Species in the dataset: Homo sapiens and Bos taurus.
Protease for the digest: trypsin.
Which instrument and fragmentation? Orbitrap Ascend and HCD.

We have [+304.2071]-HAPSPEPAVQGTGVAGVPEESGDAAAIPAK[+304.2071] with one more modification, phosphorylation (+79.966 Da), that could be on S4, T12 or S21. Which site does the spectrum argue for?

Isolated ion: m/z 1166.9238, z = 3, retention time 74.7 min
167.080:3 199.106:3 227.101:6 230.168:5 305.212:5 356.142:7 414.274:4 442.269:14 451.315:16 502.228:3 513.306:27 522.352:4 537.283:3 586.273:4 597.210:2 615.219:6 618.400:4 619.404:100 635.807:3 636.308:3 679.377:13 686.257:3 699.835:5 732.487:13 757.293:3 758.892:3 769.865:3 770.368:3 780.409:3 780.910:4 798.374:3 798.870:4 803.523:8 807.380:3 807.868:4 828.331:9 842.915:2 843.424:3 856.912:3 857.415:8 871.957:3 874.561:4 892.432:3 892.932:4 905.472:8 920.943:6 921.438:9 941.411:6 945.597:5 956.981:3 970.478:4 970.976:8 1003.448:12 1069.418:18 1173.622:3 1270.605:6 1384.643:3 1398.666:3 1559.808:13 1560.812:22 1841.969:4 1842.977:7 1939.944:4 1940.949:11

What is seen for b10++ at 699.835, b6 at 1003.448 and b9 at 1270.605 fits S4 and does not fit T12. Placement on S4 fits b6 at 1003.448, b9 at 1270.605 and y13 at 1559.808; placement on S21 does not. The modification resides on S4; written in full, [+304.2071]-HAPS[+79.9663]PEPAVQGTGVAGVPEESGDAAAIPAK[+304.2071].

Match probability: 99%
Ions assigned:
ion	m/z
int(PE-CO)	199.106
int(PE)	227.101
whole tag	305.212
int(PEE)	356.142
a1	414.274
b1	442.269
y1	451.315
b6++	502.228
b2	513.306
y2	522.352
b8-H3PO4++	537.283
b8++	586.273
int(PEESGD)	615.219
y3	619.404
b9++	635.807
b9++ M+1	636.308
b4-H3PO4	679.377
b10++	699.835
y4	732.487
b12-H2O++	769.865
b12-H2O++ M+1	770.368
y13++	780.409
y13++ M+1	780.910
b13-H2O++	798.374
b13-NH3++	798.870
y5	803.523
b13++	807.380
b14++	856.912
b16-H3PO4++	871.957
y6	874.561
b15++	892.432
b15++ M+1	892.932
b6-H3PO4	905.472
b16++	920.943
b16++ M+1	921.438
y7	945.597
b17++	970.478
b17++ M+1	970.976
b6	1003.448
b9	1270.605
b10	1398.666
y13	1559.808
y13 M+1	1560.812
b17-H3PO4	1841.969
b17-H3PO4 M+1	1842.977
b17	1939.944